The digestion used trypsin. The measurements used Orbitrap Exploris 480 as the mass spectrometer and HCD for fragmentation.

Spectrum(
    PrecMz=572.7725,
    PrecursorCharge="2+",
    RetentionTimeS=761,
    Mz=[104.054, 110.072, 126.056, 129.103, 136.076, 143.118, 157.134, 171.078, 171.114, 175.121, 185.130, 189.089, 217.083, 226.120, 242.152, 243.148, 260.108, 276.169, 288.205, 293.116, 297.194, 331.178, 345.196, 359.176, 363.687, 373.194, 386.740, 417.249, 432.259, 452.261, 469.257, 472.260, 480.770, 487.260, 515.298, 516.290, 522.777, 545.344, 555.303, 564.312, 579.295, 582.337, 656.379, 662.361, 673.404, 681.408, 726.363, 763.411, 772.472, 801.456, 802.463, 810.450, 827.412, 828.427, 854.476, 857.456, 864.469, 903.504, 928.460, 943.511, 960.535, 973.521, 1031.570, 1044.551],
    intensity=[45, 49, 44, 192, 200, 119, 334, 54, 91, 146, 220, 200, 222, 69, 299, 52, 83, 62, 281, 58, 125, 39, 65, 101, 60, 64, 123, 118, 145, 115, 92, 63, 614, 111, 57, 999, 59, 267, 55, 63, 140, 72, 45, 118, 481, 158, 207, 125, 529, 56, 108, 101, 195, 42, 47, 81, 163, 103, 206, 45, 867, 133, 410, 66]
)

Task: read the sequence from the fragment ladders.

Given a precursor m/z of 572.7725 and a charge of 2+, the neutral mass equals 1143.530 Da.

Series: y; read from: C-terminus; start: water plus a proton (19.018):
y1 175.121: +156.103 = R
y2 276.169: +101.048 = T
y(n) 432.259: +156.090 = possibly R, or G + V
y(n) 579.295: +147.036 = M(+15.99)
y(n) 726.363: +147.068 = F
y(n) 827.412: +101.049 = T
y(n) 928.460: +101.048 = T
Going from the last y ion to the whole peptide (MH+): 216.08 = possibly C + L/I, or D + T, or E + S

These singly charged ions give only part of the sequence: {216.08}TTFM[+15.9949]{156.090}TR.

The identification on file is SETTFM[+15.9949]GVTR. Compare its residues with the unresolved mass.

Gap 216.08 -> SE (216.075)
Gap 156.090 -> GV (156.090)
Total: 1143.523 Da calculated, 1143.530 Da from the precursor.

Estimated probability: 99%
Matched peaks: 217.083 [b2], 726.363 [y6], 928.460 [y8], 189.089 [a2], 827.412 [y7], 175.121 [y1], 432.259 [y4], 579.295 [y5], 763.411 [y7-CH4SO], 662.361 [y6-CH4SO], 276.169 [y2], 363.687 [y6++], 515.298 [y5-CH4SO], 104.054 [immonium M]
Probably co-isolated: IAGMVQKELR, 2+, precursor 572.83. Ions: 185.130 [b2], 242.152 [b3], 288.205 [y2], 373.194 [b4], 417.249 [y3], 472.260 [b5], 545.344 [y4], 673.404 [y5], 772.472 [y6], 857.456 [b8], 960.535 [y8], 1031.570 [y9]